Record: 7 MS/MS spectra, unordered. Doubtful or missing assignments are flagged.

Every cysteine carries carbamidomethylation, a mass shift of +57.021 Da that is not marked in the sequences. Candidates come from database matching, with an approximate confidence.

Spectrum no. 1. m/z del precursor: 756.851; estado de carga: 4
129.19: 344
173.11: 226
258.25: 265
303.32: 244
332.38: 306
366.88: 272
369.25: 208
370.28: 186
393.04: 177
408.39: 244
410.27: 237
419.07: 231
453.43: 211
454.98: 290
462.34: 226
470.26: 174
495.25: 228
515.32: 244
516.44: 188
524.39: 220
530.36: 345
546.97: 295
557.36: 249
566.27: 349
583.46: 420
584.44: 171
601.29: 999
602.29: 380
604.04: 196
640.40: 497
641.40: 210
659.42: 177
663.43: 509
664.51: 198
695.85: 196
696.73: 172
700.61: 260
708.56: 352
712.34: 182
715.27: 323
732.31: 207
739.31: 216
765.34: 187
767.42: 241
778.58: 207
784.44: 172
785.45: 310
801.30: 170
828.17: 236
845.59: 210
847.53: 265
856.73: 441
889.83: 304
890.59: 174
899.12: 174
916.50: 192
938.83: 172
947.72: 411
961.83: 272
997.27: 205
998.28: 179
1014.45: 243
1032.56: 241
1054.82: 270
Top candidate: RFPEAPSCSVSISHVGPIADSS(ph)PASSSSK (confidence 90%); alternatively RFPEAPSCSVSISHVGPIADS(ph)SPASSSSK (confidence 5%)
Elemental formula: C124H199N36O48PS; Theoretical neutral mass: 3023.3696 Da; Protein match: PHD finger protein 24 (PHF24, Q9UPV7); Protein positions: 327-355
Peak annotations, assuming the first:
b(5)	601.29
y(7)	663.43
b(16)^2+	856.73
y(19)^2+	947.72
b(5) 13C	602.29
y(6)	566.27
b(4)	530.36
a(1) or y(1)-H2O	129.19
b(7)	785.45
y(7)^2+	332.38
y(8)-H3PO4^2+	366.88
b(18)^2+	961.83
b(20)^2+	1054.82
y(17)^2+ or b(16)-H2O^2+	847.53
y(4)	408.39
b(9)-H2O or y(10)-H2O	1014.45
b(9) or y(10)	1032.56
b(7)-H2O	767.42
b(15)^2+	828.17
y(5)	495.25
b(14)^2+	778.58
b(19)^2+ or y(20)^2+	997.27
y(7) 13C	664.51

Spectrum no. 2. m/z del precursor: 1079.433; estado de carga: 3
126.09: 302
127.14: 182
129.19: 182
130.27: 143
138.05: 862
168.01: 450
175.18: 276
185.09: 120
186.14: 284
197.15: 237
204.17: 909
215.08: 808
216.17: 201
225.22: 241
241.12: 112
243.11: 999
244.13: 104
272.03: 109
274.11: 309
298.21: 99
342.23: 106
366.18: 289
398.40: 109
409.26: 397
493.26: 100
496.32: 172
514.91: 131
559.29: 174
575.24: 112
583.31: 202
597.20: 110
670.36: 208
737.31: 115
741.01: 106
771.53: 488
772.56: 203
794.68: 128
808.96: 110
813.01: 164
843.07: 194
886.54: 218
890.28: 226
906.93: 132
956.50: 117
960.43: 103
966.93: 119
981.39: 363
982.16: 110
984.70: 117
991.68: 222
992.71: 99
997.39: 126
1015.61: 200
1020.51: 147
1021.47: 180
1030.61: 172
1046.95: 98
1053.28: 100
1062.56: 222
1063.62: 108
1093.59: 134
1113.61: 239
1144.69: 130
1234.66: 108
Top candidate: unidentified

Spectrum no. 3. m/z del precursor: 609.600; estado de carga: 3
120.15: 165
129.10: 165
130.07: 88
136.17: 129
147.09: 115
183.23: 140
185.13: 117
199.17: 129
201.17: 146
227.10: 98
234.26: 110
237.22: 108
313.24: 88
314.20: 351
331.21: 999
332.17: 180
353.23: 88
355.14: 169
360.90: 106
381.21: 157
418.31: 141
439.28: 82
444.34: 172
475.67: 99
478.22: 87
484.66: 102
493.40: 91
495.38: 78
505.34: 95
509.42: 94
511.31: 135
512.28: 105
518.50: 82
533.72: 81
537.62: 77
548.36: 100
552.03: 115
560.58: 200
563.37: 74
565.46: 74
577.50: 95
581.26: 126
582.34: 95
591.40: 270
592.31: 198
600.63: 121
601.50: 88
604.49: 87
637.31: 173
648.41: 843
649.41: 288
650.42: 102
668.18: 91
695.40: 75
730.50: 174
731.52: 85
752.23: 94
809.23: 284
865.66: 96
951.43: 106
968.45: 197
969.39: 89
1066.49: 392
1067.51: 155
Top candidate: VHSDS(ph)ETDDIGFIPSK (confidence 45%); alternatively VHSDSET(ph)DDIGFIPSK (confidence 40%); alternatively VHS(ph)DSETDDIGFIPSK (confidence 10%)
Protein match: Disks large homolog 4 (DLG4, P78352); Protein positions: 476-491
Peak annotations, assuming the first:
y(3)	331.21
y(6)	648.41
b(9)	1066.49
y(3)-NH3	314.20
y(6) 13C	649.41
y(5)	591.40
b(6)-H3PO4	637.31
y(4)	444.34
y(1)-H2O	129.10
immonium F	120.15
b(9) 13C	1067.51
b(10)-H2O^2+	581.26
y(1)	147.09
y(2)	234.26
b(2)	237.22
b(8)	951.43
b(9)-H3PO4^2+	484.66
y(3)-H2O	313.24
b(9)^2+	533.72
y(10)-H2O^2+	537.62

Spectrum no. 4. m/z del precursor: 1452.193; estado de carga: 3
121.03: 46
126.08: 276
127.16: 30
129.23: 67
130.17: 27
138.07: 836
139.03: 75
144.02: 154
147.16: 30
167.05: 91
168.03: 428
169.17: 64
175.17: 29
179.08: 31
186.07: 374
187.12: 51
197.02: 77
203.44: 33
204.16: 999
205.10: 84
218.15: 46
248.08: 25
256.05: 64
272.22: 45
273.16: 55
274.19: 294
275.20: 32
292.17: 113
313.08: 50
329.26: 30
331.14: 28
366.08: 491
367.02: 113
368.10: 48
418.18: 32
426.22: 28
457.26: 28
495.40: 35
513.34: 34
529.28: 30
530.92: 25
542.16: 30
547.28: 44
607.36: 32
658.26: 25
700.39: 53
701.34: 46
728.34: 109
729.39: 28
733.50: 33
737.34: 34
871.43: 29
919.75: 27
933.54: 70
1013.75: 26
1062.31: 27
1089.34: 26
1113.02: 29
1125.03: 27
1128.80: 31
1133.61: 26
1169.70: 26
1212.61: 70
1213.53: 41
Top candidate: unknown

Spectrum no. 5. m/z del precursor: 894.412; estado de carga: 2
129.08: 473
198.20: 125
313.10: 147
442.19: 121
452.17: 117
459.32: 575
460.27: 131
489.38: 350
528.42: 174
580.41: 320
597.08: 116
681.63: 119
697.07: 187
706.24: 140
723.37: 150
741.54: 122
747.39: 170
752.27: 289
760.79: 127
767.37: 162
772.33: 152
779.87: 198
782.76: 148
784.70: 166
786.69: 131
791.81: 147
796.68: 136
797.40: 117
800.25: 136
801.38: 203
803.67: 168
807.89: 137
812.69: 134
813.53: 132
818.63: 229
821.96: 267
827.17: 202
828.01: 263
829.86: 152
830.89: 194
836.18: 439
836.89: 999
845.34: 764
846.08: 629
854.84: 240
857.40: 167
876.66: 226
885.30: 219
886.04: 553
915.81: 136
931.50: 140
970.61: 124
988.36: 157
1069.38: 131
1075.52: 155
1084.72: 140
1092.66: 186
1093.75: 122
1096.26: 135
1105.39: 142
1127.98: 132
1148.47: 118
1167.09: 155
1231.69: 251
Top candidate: KSTGDSQNLGSSS(ph)PSKK (confidence 90%); alternatively KSTGDSQNLGSS(ph)SPSKK (confidence 5%)
Elemental formula: C68H119N22O32P; Theoretical neutral mass: 1786.8098 Da; Protein match: Growth arrest-specific protein 7 (GAS7, O60861); Protein positions: 151-167
Peak annotations, assuming the first:
prec-H3PO4^2+	845.34
y(4)	459.32
y(1)-H2O	129.08
b(5)	489.38
b(13)-H3PO4	1231.69
b(8)	818.63
b(8)-NH3	801.38
y(5)-H3PO4	528.42
y(8)	857.40
b(11)	1075.52
b(9)	931.50
y(10)	1084.72
y(4) 13C	460.27
b(2)-H2O	198.20
y(9)	970.61

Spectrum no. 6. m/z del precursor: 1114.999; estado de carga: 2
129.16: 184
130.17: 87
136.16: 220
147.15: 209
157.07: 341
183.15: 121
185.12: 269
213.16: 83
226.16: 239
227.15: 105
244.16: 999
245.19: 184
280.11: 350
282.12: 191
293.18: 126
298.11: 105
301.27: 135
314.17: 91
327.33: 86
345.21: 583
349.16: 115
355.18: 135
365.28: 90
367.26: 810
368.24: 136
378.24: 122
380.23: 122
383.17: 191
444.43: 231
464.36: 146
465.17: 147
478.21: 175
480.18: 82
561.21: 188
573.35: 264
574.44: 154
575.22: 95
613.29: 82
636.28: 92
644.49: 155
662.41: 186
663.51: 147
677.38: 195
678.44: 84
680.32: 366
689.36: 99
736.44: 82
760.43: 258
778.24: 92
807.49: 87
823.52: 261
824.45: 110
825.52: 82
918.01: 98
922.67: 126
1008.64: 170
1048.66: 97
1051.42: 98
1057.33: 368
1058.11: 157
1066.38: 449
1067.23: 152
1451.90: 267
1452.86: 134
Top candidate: SPLS(ph)PDTPSSEEVSYEVTPK (confidence 90%)
Elemental formula: C93H146N21O40P; Theoretical neutral mass: 2227.9774 Da; Protein match: Ankyrin-2 (ANK2, Q01484); Protein positions: 2534-2553
Peak annotations:
y(2)	244.16
b(4)-H3PO4	367.26
y(3)	345.21
prec-H3PO4^2+	1066.38
b(7)-H3PO4	680.32
b(3)-H2O	280.11
a(2)	157.07
b(2)	185.12
y(5)	573.35
y(7)	823.52
y(2)-H2O	226.16
y(4)	444.43
immonium Y	136.16
y(1)	147.15
b(6)	677.38
y(1)-H2O	129.16
b(4)	465.17
b(5)-H3PO4	464.36
b(4)-H3PO4 13C	368.24
y(8)	922.67
y(7) 13C	824.45
b(3)	298.11
y(9)	1051.42
b(7)	778.24
b(6) 13C	678.44
y(6)	736.44

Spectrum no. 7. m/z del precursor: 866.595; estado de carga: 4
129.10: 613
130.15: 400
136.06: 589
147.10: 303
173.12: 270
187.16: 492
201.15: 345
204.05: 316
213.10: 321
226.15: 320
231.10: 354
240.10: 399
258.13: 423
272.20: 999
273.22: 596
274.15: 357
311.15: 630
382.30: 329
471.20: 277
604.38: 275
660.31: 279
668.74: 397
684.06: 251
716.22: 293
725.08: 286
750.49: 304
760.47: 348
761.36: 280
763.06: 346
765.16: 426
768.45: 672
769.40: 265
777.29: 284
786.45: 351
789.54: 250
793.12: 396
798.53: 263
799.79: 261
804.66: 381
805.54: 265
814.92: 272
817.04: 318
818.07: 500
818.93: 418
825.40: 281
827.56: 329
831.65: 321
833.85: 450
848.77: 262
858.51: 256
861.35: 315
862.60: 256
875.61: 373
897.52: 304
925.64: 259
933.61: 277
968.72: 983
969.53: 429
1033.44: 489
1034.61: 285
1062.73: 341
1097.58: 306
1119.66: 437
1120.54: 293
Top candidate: EGSS(ph)EKEEGEQEEGETEAEAEGEEAEAKEEK (confidence 65%); alternatively EGS(ph)SEKEEGEQEEGETEAEAEGEEAEAKEEK (confidence 30%)
Protein match: Neurofilament medium polypeptide (NEFM, P07197); Protein positions: 556-586
Peak annotations, assuming the first:
y(18)^2+	968.72
y(22)^3+	818.07
b(2)	187.16
y(10)	1119.66
b(13)^2+	765.16
y(7)	804.66
y(16)^2+	875.61
y(9)	1062.73
b(7)	827.56
y(20)^2+	1097.58
y(1)	147.10
y(10) 13C	1120.54
y(13)^2+	725.08
y(12)^2+	660.31
y(8)	933.61
y(5)	604.38

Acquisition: Sample from Homo sapiens. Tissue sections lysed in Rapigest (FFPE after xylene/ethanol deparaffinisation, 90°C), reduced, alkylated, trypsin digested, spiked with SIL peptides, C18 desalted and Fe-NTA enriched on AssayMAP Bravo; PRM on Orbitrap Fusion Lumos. The experiment used Orbitrap Fusion Lumos as its mass spectrometer. MS2 resolution: low (0.5 m/z tolerance).